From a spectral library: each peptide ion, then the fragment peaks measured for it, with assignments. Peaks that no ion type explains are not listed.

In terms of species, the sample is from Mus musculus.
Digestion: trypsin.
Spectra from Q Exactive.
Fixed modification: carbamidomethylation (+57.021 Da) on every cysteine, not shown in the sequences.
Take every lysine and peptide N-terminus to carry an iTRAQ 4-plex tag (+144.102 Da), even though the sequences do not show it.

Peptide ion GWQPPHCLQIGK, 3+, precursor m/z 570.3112
516.269 : 100 [b3]
348.236 : 53 [y2]
461.321 : 38 [y3]
110.071 : 33 [immonium H]
291.215 : 33 [y1]
424.220 : 27 [b6^2]
572.353 : 22 [y4-NH3]
862.495 : 20 [y6]
702.464 : 20 [y5]
145.108 : 18 [tag ion]
504.235 : 16 [b7^2]
597.333 : 15 [y9^2]
388.210 : 13 [b2]
613.322 : 13 [b4]
589.379 : 13 [y4]
488.274 : 11 [a3]
207.124 : 11 [int PH-CO]
246.127 : 10 [int CL-CO]
202.130 : 9 [b1]
235.119 : 9 [int PH]
500.280 : 9 [y7^2]
999.552 : 8 [y7]
402.181 : 7 [int CLQ]
133.043 : 7 [immonium C(cam)]
298.097 : 7 [int HC]
159.092 : 7 [immonium W]
733.346 : 6 [int PPHCLQ]
274.122 : 5 [int CL]
548.807 : 5 [y8^2]
360.215 : 5 [a2]
1096.603 : 5 [y8]
560.778 : 4 [b8^2]
624.807 : 4 [b9^2]
Estimated confidence: almost certain, 99%

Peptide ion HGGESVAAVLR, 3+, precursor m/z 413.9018
175.119 : 100 [y1]
529.345 : 96 [y5]
594.276 : 62 [b5-H2O]
458.308 : 60 [y4]
110.071 : 37 [immonium H]
271.176 : 37 [y2-NH3]
387.271 : 35 [y3]
288.203 : 30 [y2]
525.254 : 28 [b4]
242.150 : 23 [int VAA]
145.108 : 22 [tag ion]
158.092 : 21 [y1-NH3]
396.211 : 19 [b3]
612.285 : 15 [b5]
297.641 : 15 [b5-H2O^2]
282.168 : 14 [b1]
143.118 : 13 [int VA-CO]
198.609 : 11 [b3^2]
171.113 : 11 [int VA]
306.646 : 10 [b5^2]
170.099 : 10 [b2^2]
497.259 : 9 [a4]
185.165 : 9 [int VL-CO]
143.081 : 8 [int AA]
584.292 : 8 [a5]
628.416 : 6 [y6]
213.160 : 6 [int VL]
102.055 : 6 [immonium E]
370.247 : 5 [y3-NH3]
112.087 : 5 [immonium R-NH3]
Estimated confidence: almost certain, 99%

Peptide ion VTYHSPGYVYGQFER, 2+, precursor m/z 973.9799
1215.578 : 100 [y10]
508.288 : 56 [b3]
345.226 : 54 [b2]
480.294 : 53 [a3]
1302.610 : 48 [y11]
110.071 : 42 [immonium H]
145.108 : 40 [tag ion]
175.119 : 39 [y1]
244.176 : 37 [b1]
617.352 : 29 [a4]
318.144 : 25 [int PGY]
636.310 : 23 [y5]
1439.666 : 21 [y12]
645.349 : 20 [b4]
327.215 : 19 [b2-H2O]
1118.527 : 17 [y9]
417.213 : 16 [int PGYV]
216.183 : 15 [a1]
732.382 : 14 [b5]
136.075 : 13 [immonium Y]
1061.509 : 12 [y8]
782.347 : 12 [y6-NH3]
158.092 : 12 [y1-NH3]
405.177 : 11 [int QFE]
799.378 : 11 [y6]
402.178 : 11 [int TYH]
434.203 : 10 [y3-NH3]
714.374 : 10 [b5-H2O]
1198.547 : 9 [y10-NH3]
333.155 : 8 [int GQF]
Estimated confidence: almost certain, 99%

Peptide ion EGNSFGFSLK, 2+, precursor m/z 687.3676
291.214 : 100 [y1]
491.331 : 46 [y3]
145.109 : 39 [tag ion]
695.422 : 37 [y5]
404.299 : 37 [y2]
445.216 : 31 [b3]
274.152 : 30 [b1]
246.156 : 27 [a1]
532.248 : 26 [b4]
736.339 : 26 [b6]
1100.586 : 22 [y9]
842.490 : 20 [y6]
514.237 : 19 [b4-H2O]
929.522 : 17 [y7]
678.860 : 16 [p-NH3^2]
638.401 : 15 [y4]
504.254 : 13 [a4]
651.322 : 13 [a5]
120.081 : 12 [immonium F]
855.406 : 12 [a7]
661.307 : 12 [b5-H2O]
952.429 : 12 [b8-H2O]
883.407 : 11 [b7]
678.362 : 11 [p-H2O^2]
417.222 : 10 [a3]
970.440 : 10 [b8]
679.312 : 9 [b5]
1043.568 : 6 [y8]
292.129 : 6 [int SFG]
1065.513 : 6 [b9-H2O]
331.174 : 5 [b2]
473.322 : 5 [y3-H2O]
719.314 : 5 [b6-NH3]
911.513 : 4 [y7-H2O]
677.415 : 4 [y5-H2O]
Estimated confidence: almost certain, 99%

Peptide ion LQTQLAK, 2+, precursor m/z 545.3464
291.215 : 100 [y1]
362.252 : 72 [y2]
145.109 : 65 [tag ion]
475.337 : 46 [y3]
704.444 : 43 [y5]
258.194 : 28 [b1]
832.503 : 25 [y6]
615.359 : 24 [b4]
815.477 : 21 [y6-NH3]
586.369 : 19 [y4-NH3]
230.198 : 18 [a1]
603.396 : 17 [y4]
469.290 : 17 [b3-H2O]
386.252 : 17 [b2]
536.836 : 15 [p-NH3^2]
728.444 : 11 [b5]
230.114 : 10 [int QT]
597.349 : 8 [b4-H2O]
814.492 : 8 [y6-H2O]
536.342 : 8 [p-H2O^2]
487.300 : 8 [b3]
585.386 : 7 [y4-H2O]
242.150 : 7 [int QL]
343.198 : 7 [int TQL]
358.258 : 5 [a2]
799.482 : 5 [b6]
358.173 : 5 [int QTQ]
340.162 : 4 [int QTQ-H2O]
471.257 : 4 [int QTQL]
686.434 : 4 [y5-H2O]
212.103 : 3 [int QT-H2O]
101.071 : 3 [immonium Q]
459.306 : 3 [a3]
598.336 : 2 [b4-NH3]
325.187 : 2 [int TQL-H2O]
407.749 : 2 [y6-H2O^2]
Estimated confidence: almost certain, 99%